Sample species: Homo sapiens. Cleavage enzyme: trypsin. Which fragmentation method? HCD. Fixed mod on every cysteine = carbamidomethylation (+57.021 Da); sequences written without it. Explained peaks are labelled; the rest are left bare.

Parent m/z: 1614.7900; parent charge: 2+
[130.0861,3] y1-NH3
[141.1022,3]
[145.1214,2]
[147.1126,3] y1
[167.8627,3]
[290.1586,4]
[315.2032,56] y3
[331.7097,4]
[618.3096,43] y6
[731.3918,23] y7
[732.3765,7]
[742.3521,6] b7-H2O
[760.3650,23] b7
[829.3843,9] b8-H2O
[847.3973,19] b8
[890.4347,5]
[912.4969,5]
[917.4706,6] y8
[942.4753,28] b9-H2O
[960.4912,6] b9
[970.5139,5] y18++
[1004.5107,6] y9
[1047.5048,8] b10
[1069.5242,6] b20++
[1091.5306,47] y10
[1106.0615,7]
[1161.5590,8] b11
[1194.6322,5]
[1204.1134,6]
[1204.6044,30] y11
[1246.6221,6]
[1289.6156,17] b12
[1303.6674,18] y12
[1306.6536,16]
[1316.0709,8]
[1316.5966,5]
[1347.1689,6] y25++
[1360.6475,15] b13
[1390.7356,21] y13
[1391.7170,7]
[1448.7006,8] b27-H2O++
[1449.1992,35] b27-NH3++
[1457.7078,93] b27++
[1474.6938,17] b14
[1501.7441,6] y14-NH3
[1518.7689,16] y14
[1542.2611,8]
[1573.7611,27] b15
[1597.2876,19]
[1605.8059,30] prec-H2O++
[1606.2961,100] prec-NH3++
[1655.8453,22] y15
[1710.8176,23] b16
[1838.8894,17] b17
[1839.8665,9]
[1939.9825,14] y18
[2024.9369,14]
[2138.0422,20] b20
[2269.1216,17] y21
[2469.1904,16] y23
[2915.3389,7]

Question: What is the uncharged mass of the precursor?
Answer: Subtract 1.00728 from the m/z and multiply the result by 2: 3227.565 Da.

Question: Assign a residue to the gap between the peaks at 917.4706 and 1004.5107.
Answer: gap=87.0401; residue=serine (S); residue mass=87.0320

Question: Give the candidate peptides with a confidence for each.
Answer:
- SSTFLSHSISNQANVHQSVISSWLSTDPAK 0.99

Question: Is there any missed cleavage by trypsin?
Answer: Zero missed sites.

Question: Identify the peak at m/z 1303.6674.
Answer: m/z 1303.6674 is assigned as y12, that is, the last 12 residues (VISSWLSTDPAK), charge 1+.